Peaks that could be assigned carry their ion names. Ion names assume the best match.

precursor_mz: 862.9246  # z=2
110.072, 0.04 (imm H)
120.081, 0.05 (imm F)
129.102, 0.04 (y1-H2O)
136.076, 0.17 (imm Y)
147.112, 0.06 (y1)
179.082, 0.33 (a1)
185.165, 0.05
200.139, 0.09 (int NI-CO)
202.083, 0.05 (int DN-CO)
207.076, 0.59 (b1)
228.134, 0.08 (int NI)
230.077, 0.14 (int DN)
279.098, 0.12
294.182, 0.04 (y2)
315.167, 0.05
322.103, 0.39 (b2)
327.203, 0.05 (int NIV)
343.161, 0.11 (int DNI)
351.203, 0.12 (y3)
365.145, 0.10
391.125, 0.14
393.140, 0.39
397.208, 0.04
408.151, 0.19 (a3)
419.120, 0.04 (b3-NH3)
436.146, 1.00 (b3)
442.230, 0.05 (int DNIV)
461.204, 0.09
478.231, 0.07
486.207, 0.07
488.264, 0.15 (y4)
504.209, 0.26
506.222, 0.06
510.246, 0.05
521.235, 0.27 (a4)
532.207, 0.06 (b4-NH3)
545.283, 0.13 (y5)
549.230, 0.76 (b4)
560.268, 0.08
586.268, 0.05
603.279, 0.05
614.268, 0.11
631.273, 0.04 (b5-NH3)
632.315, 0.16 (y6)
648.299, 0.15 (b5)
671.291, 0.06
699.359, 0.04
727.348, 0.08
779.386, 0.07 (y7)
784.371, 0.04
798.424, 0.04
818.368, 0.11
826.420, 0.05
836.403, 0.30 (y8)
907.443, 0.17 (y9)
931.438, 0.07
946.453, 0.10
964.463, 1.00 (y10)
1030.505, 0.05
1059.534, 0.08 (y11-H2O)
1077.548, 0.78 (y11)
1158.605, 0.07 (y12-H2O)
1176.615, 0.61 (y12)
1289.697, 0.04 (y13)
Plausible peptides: {"(carb)-YDNIVIGAGFSGHGFK": "99%"}
Elemental formula: C79H113N21O23; Matched intensity: 78%; Taxon: Homo sapiens; Neutral mass: 1723.835 Da

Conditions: The sample was obtained from Homo sapiens. Sample conditions: material: liver tissue; method: LC-MS/MS, Q Exactive HF. The digesting enzyme was trypsin. Precursor fragmentation: HCD.